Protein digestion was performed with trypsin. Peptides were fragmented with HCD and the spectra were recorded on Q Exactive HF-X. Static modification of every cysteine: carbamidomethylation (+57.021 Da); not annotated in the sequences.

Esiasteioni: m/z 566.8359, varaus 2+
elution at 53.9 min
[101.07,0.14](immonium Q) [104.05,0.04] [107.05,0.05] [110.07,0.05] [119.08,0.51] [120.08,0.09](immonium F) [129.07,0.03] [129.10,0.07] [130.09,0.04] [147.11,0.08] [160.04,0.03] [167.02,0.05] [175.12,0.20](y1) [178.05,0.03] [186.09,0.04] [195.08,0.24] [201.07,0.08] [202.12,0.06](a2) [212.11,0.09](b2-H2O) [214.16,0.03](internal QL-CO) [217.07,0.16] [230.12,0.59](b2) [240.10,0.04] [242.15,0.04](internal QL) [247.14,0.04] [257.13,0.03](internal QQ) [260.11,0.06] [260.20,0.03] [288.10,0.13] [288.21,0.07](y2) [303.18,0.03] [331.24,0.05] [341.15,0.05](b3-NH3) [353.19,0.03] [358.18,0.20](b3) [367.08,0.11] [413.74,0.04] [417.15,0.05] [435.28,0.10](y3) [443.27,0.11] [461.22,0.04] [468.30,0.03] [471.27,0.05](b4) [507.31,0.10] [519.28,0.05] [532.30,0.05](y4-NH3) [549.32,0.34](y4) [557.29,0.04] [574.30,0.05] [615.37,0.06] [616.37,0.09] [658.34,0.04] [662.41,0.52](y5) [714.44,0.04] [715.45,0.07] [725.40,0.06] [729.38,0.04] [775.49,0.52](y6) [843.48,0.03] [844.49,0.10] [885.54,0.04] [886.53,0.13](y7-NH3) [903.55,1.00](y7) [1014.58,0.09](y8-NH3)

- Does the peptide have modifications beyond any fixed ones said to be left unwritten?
  No modifications to list.

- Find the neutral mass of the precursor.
  1131.657 Da = 2 × (m/z − 1.00728).

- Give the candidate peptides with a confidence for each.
  1. TQQLLNFIR, very strong

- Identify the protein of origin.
  CDP-glycerol glycerophosphotransferase family protein (RAK27_01415, A0AAW9JLN7, Carnobacterium maltaromaticum), residues 431 to 439.